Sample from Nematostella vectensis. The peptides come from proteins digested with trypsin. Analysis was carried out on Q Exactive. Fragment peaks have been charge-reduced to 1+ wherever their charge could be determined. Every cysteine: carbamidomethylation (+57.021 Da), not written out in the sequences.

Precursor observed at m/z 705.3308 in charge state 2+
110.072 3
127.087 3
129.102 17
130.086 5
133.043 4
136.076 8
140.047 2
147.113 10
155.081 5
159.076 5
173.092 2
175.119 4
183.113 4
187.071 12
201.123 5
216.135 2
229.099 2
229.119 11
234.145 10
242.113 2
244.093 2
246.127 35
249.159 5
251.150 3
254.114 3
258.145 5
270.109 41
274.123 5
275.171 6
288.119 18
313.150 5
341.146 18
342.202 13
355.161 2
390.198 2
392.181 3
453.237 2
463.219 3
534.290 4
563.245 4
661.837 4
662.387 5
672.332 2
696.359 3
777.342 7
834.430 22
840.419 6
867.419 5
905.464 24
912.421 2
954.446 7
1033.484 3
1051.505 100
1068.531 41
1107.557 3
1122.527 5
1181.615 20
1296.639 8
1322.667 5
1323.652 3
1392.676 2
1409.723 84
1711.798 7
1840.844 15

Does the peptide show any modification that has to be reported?
Nope.

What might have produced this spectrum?
DATAPSSYQVDQK
Estimated confidence: 0.99

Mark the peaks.
147.113 y1, 275.171 y2, 390.198 y3, 867.419 y7, 954.446 y8, 1051.505 y9, 187.071 b2, 288.119 b3, 129.102 y1-H2O, 130.086 y1-NH3, 258.145 y2-NH3, 1033.484 y9-H2O, 270.109 b3-H2O, 341.146 b4-H2O, 159.076 a2, 563.245 int PSSYQ, 136.076 immonium Y

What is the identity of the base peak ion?
That peak, m/z 1051.505, is y9: the last 9 residues (PSSYQVDQK), charge 1+.

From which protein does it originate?
Protein HTATIP2 (NEMVEDRAFT_v1g244837, A7SF50), residues 56 to 68.